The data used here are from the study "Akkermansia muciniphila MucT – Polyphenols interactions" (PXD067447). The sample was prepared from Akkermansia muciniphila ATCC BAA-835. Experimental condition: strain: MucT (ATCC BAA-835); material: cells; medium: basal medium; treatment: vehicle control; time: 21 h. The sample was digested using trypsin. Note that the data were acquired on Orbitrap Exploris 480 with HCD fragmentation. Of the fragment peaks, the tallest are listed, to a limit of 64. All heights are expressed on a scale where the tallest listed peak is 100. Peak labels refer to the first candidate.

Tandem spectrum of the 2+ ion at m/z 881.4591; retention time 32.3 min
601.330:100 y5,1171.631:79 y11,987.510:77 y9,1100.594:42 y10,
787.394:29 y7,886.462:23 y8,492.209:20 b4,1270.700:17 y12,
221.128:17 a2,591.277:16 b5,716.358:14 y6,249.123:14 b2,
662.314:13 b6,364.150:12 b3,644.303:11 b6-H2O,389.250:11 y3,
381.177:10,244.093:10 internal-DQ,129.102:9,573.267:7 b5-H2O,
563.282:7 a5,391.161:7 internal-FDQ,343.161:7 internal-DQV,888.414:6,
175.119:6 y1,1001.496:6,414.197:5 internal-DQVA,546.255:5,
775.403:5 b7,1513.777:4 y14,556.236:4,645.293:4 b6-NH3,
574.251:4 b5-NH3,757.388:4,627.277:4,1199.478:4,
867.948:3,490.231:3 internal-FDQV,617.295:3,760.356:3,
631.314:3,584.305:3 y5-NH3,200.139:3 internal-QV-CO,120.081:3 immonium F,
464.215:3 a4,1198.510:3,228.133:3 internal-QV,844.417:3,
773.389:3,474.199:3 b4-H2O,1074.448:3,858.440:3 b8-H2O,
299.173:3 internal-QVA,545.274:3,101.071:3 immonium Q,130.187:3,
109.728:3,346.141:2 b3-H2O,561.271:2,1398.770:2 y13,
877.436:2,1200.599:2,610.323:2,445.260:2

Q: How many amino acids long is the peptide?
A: 16 amino acid residues.

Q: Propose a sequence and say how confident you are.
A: TFDQVAITVADPDTIR, 0.99
Probable second peptide in the scan: FRYANNDMADLEAKLQEADAAGAR, 3+, precursor 880.76. Ions: y7 631.31, y8 760.36, y9 888.41, y10 1001.50